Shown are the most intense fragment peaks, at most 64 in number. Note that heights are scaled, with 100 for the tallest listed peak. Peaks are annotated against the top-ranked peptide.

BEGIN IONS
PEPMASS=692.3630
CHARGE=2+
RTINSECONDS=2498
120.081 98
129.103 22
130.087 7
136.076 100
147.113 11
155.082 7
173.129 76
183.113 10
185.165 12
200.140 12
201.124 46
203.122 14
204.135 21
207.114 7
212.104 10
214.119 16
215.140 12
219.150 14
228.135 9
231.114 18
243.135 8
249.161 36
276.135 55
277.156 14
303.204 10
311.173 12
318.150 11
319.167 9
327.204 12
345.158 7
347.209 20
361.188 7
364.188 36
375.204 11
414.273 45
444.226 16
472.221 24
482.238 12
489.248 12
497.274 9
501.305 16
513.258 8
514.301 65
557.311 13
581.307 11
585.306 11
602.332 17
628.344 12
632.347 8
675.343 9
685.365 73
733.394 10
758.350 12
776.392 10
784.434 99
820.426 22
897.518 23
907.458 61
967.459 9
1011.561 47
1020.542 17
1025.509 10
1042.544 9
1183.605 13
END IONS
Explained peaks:
136.076: imm(Y)
173.129: a2
907.458: y9
201.124: b2
414.273: y4
364.188: b3
820.426: y8
129.103: y1-H2O
1020.542: y10
501.305: y5
1183.605: y11
147.113: y1
183.113: b2-H2O
733.394: y7
632.347: y6
130.087: y1-NH3
Ranking:
#1 SIYLSSTMSPGIK, probability 99%
Mods: none
Monoisotopic mass: 1382.7116 Da
Error: -0.1 ppm
Matched intensity: 34%

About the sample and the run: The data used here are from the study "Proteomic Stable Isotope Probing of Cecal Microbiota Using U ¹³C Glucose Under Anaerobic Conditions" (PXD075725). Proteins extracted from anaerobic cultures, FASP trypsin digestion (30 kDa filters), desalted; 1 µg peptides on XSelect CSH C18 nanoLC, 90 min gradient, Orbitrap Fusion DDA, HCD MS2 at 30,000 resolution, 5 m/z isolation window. Experimental condition: organism: mouse cecal microbiota; treatment: 100% U-13C glucose labelling; medium: deoxygenated M9 medium with 0.3 g/L sodium thioglycolate; setting: anaerobic incubation. Protease used: trypsin. Instrument = Orbitrap Fusion Lumos; fragmentation = HCD.